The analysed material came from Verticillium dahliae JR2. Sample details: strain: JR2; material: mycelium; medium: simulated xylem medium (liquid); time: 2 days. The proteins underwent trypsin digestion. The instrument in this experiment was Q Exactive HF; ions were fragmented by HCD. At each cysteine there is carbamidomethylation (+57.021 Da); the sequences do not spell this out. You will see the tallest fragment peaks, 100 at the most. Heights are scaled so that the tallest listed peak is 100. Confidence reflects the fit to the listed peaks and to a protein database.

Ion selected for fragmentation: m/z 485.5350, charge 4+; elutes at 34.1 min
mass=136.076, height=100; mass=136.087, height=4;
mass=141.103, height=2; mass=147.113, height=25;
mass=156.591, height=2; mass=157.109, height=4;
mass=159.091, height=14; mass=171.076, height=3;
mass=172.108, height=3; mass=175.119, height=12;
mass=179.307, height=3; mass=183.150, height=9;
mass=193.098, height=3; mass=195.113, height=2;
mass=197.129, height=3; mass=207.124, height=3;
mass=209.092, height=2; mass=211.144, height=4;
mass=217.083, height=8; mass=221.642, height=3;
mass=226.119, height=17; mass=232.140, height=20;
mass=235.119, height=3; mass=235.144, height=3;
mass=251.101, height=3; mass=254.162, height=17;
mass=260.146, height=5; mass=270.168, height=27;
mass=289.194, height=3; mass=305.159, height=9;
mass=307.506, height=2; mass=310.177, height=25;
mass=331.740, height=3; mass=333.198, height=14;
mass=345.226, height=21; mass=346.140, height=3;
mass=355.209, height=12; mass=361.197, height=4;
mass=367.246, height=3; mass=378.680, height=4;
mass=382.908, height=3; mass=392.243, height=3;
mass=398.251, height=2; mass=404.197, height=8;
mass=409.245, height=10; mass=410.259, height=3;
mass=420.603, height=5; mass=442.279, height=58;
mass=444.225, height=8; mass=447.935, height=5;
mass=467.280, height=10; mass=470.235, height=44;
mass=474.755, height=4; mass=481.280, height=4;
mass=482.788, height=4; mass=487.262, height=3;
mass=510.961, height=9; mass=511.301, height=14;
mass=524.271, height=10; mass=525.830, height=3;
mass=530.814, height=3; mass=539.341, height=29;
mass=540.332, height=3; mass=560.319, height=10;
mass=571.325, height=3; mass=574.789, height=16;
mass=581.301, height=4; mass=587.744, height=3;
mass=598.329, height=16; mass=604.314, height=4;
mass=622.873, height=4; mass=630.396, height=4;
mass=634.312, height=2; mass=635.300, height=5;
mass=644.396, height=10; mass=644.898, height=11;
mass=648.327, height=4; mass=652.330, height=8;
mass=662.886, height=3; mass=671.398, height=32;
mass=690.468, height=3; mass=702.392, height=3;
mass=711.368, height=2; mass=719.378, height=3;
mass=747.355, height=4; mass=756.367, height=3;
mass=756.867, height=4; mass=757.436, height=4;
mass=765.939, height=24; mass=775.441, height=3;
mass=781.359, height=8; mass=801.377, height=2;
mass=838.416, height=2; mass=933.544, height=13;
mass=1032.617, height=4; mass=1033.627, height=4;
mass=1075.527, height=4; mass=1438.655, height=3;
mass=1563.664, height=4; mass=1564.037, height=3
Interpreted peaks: {"y1 +K": 147.113, "y2 +Y": 310.177, "y3 +V": 409.245, "y4 +D": 524.271, "y5 +Q": 652.330, "y10 2+": 622.873, "y11 2+ +P": 671.398, "y11 3+": 447.935, "b2 +RP": 254.162, "b3 +T": 355.209, "b4 +D": 470.235, "b5 +K": 598.329, "b8 2+ +PLR": 482.788, "b10 3+ +LP": 392.243, "b11 2+ +L": 644.396, "b13 2+ +QD": 765.939, "b13 3+": 510.961, "y5-NH3": 635.300, "y11-NH3 2+": 662.886, "b5-NH3": 581.301, "b9-NH3 2+": 530.814, "b13-NH3 2+": 757.436, "precursor-NH3 4+": 481.280, "internal PL-CO": 183.150, "internal PL": 211.144, "internal TD": 217.083, "internal PLR": 367.246, "internal PLRLPL": 690.468, "imm(Y)": 136.076, "b11 2+ isotope": 644.898}
Sequence: RPTDKPLRLPLQDVYK
Certainty: 0.99
Modified residues: none
Chemical formula: C88H147N25O24
Monoisotopic mass: 1938.1051 Da
Bond coverage: 12 of 15
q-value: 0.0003
Measured neutral mass: 1938.111 Da
Order not fixed by the main ion series: R1-P2, L7-R8, L9-P10